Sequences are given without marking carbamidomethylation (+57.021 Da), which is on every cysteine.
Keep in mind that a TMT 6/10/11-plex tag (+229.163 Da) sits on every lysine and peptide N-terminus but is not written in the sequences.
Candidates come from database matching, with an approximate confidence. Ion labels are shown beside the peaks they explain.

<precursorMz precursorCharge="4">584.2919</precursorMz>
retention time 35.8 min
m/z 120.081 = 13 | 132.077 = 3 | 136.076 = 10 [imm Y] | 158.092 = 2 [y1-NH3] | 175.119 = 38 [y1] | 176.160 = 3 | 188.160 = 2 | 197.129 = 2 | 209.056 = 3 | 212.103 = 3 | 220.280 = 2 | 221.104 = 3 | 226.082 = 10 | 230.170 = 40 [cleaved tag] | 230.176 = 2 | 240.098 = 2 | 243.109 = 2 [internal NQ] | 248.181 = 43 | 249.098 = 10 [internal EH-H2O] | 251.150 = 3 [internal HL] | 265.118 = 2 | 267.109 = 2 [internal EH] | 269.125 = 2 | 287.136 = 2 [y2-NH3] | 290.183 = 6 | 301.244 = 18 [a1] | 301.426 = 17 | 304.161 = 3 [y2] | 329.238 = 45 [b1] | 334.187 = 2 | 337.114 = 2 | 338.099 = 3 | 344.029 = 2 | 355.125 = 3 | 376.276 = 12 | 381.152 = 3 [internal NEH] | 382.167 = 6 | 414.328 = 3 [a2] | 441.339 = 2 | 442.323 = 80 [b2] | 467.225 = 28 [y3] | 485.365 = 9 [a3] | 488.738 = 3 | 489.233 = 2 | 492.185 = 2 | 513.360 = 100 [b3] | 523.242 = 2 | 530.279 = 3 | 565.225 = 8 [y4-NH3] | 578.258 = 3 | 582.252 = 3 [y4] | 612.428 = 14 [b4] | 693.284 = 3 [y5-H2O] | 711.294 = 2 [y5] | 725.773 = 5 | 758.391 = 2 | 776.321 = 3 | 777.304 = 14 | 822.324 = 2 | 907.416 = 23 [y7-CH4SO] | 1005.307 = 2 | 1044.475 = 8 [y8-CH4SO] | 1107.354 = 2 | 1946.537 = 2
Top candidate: VLAVNQENEHLM[+15.9949]EDYER, strong
Error: +9.6 ppm | Share of listed intensity explained: 70% | Cleavages seen: 9 of 16 | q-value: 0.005 | From protein: Alpha-actinin-4 (Actn4, P57780) | Location: 285-301 | Neutral mass: 2333.138 Da

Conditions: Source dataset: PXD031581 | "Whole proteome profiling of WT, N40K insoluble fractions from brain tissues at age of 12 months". The sample is from Mus musculus. Hippocampus extracted with RIPA; insoluble pellet in 8 M urea/2% SDS, in-gel digestion, TMT labeling, basic pH RP-HPLC into 80 fractions, 2.5 h C18 nanoLC gradient, Q Exactive HF data-dependent MS/MS. Sample conditions: run type: fraction series; material: hippocampus; time: 12 months of age; extract: RIPA-insoluble fraction (8 M urea, 2% SDS); tmt mix: wild type and N40K transgenic; fraction: 35. The peptides result from digestion with trypsin. Instrument: Q Exactive HF, HCD.